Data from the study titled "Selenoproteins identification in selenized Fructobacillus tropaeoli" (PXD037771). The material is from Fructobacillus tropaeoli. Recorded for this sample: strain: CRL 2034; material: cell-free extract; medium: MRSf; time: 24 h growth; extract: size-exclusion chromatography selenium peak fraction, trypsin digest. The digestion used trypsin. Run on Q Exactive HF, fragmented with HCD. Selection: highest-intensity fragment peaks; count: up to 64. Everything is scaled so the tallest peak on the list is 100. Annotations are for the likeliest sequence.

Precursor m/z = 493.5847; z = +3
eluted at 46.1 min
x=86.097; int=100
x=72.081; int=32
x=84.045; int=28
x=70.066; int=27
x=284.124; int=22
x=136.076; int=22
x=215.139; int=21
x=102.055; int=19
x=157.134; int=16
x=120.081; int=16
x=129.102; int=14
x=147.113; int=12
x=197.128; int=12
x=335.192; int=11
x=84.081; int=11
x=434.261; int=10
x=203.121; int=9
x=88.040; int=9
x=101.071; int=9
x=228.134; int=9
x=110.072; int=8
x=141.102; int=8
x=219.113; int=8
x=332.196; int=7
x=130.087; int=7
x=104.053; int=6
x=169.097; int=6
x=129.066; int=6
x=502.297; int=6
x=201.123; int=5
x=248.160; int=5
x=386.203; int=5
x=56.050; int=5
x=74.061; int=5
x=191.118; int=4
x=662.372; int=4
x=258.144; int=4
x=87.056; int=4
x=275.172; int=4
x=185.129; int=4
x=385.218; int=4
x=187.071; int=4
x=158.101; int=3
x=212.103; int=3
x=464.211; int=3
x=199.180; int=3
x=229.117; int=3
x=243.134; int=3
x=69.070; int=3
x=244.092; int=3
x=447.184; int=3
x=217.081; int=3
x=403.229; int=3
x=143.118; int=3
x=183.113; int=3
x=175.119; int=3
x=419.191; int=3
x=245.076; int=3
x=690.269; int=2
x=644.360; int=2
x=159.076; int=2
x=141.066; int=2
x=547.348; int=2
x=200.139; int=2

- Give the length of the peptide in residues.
  A total of 13 residues.

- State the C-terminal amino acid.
  Lysine, symbol K.

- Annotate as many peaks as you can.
  y1 +K (147.113), y1^2 (74.061), y2 +T (248.160), y3 +S (335.192), y4 +V (434.261), y5 +I (547.348), y6 +D (662.372), b2 +EI (243.134), y1-H2O (129.102), y1-NH3 (130.087), y6-H2O (644.360), a1 (102.055), a2 (215.139), PA-CO internal (141.102), AD-CO internal (159.076), PA internal (169.097), AD internal (187.071), DI-CO internal (201.123), DI internal (229.117), QD internal (244.092), PAD internal (284.124), PADY internal (447.184), PADYQD internal (690.269), imm P (70.066), imm V (72.081), imm E-H2O (84.045), imm K-NH3 (84.081), imm L/I (86.097), imm D (88.040), imm Q (101.071), imm Y (136.076)

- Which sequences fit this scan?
  EIPADYQDIVSTK (0.99)

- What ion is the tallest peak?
  Peak at m/z 86.097, assigned imm L/I: the immonium ion of leucine or isoleucine.

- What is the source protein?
  Elongation factor G (fusA, A0A3F3HA15), residues 208 to 220.

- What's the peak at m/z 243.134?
  The ion b2 accounts for m/z 243.134: the first 2 residues (EI), charge 1+.